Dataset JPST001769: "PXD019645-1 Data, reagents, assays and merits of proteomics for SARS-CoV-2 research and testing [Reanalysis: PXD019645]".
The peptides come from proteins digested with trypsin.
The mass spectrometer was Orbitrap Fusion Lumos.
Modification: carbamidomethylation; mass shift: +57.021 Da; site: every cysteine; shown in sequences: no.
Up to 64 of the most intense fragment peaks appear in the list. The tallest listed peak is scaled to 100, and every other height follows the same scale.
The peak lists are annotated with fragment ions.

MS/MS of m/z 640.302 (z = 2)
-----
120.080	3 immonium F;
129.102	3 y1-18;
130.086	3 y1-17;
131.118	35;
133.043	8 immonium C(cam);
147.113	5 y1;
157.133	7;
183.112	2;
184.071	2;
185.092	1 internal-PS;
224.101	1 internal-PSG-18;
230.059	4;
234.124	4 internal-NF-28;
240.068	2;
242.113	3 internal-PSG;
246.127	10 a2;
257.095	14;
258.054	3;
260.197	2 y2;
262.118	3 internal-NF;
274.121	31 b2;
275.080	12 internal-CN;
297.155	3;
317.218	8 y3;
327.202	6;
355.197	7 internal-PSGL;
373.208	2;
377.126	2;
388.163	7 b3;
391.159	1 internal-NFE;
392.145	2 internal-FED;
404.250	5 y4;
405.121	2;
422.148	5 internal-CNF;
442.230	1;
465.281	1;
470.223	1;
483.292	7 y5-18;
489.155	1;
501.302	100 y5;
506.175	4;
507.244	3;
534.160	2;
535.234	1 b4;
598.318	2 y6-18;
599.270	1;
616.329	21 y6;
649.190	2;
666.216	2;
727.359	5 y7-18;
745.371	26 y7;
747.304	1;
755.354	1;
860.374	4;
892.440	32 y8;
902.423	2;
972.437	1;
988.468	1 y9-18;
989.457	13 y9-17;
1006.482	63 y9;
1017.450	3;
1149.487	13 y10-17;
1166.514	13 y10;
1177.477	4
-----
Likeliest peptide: LCNFEDPSGLK
Estimated probability: 0.99
Calculated mass: 1278.5914 Da
Cleavages seen: 10 of 10
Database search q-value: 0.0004
Observed mass: 1278.589 Da
Residues the ladder does not order: none